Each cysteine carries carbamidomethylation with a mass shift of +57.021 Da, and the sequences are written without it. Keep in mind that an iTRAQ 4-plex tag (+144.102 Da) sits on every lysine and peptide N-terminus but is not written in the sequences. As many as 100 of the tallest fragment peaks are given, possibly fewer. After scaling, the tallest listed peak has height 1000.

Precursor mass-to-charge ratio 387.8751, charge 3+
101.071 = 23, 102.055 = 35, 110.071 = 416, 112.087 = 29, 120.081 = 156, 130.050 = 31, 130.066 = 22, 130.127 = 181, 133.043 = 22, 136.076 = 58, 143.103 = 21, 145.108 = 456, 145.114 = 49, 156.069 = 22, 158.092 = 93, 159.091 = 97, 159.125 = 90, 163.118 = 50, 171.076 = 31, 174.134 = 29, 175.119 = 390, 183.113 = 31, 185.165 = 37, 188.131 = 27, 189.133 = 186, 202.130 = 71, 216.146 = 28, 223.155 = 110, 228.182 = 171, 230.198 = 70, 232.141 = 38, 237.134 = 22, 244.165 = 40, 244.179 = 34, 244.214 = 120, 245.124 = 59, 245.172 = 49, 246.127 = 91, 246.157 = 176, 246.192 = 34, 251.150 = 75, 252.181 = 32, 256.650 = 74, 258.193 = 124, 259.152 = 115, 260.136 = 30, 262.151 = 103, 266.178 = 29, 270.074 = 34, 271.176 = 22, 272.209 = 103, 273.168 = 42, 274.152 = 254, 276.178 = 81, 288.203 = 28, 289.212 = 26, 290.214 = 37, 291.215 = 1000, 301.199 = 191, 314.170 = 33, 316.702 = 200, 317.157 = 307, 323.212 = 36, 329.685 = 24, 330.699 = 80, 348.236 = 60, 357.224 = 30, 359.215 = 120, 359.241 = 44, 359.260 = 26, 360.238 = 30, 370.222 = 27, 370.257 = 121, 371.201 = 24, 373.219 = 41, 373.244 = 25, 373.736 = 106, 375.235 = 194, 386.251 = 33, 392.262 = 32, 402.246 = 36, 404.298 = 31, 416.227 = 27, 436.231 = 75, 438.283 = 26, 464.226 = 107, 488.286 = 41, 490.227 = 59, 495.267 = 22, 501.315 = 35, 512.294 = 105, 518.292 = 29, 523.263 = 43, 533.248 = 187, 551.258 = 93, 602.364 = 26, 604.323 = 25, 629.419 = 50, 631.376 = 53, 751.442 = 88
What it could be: {"GDFSVHISR": 0.99}
Modified residues: only the fixed ones | Chemical formula: C48[13C]3H80N15[15N]O15 | Error: -2.2 ppm | Bonds covered: 8 of 8 | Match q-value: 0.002 | Species: Mus musculus | Measured neutral mass: 1160.603 Da | Order not fixed by the main ion series: none
Peak assignments: Imm-H 110.071 | Imm-R-NH3 112.087 | Imm-F 120.081 | tag ion 145.108 | y1-NH3 158.092 | a1 174.134 | y1 175.119 | b1 202.130 | y2-NH3 245.124 | y4^2 256.650 | y2 262.151 | b2 317.157 | y3-H2O 357.224 | y3 375.235 | a3 436.231 | b3 464.226 | y4-NH3 495.267 | y4 512.294 | a4 523.263 | b4-H2O 533.248 | b4 551.258

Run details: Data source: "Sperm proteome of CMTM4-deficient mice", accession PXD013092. This sample is of Mus musculus origin. Sample conditions: material: sperm; itraq mix: Cmtm4 knockout and wild type. Protease for the digest: trypsin. The spectra were recorded on Q Exactive.